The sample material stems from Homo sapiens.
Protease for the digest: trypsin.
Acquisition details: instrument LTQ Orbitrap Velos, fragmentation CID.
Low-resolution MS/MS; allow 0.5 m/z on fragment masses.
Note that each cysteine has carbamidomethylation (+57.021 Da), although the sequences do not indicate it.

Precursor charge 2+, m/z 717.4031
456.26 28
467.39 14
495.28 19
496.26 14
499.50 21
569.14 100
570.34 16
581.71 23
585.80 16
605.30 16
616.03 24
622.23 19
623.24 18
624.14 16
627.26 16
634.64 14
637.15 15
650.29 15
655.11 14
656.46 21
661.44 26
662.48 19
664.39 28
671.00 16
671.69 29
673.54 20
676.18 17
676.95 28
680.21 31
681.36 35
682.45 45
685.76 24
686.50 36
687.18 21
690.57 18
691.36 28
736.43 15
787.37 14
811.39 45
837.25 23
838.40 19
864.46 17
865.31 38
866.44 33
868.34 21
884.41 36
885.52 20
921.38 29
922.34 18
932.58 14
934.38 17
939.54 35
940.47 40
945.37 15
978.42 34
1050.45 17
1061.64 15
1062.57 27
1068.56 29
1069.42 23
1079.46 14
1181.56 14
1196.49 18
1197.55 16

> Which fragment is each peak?
456.26 (y(4)+), 569.14 (y(5)+), 811.39 (y(7)+), 939.54 (y(8)+), 1068.56 (y(9)+), 1196.49 (y(10)+), 495.28 (b(4)+), 736.43 (b(6)+), 865.31 (b(7)+), 978.42 (b(8)+), 1079.46 (b(9)+), 605.30 (b(5)-H2O+), 570.34 (y(5)+ M+1), 1069.42 (y(9)+ M+1), 1197.55 (y(10)+ M+1)

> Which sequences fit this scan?
AR(+10)QEQLELTLGR(+10)
Probability correct: 0.99

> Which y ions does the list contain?
y4, y5, y7, y8, y9 and y10.

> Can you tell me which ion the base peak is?
m/z: 569.14 | Ion: y(5)+ | Description: the last 5 residues (LTLGR), charge 1+